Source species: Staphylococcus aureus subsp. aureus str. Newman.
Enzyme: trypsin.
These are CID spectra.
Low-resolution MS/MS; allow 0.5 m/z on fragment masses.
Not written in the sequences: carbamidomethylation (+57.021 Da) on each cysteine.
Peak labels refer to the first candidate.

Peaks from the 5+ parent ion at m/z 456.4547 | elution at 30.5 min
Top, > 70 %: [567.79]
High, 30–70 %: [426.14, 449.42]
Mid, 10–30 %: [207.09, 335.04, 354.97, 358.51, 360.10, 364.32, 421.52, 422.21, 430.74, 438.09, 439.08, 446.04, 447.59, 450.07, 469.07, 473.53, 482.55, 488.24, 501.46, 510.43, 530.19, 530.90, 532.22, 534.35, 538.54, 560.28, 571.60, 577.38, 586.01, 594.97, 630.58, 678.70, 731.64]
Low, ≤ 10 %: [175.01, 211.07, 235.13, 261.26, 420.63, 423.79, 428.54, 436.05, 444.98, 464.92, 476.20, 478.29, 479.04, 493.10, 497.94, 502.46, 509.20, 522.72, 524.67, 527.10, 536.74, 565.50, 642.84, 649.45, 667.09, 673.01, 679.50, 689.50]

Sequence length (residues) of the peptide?
The peptide is 20 residues long.

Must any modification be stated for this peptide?
No.

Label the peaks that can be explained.
ion	m/z
y4	473.53
y6 +ES	689.50
y10++	594.97
y11++ +A	630.58
b9++	510.43
b12++ +AEL	667.09
b13++ +E	731.64
b6 or b18+++	678.70

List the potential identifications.
HSKPVEVNKAELEKESINVK
Conf.: firm, 99%

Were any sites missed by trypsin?
2; cleavage was missed after K9 and K14.

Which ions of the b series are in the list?
b9, b12 and b13.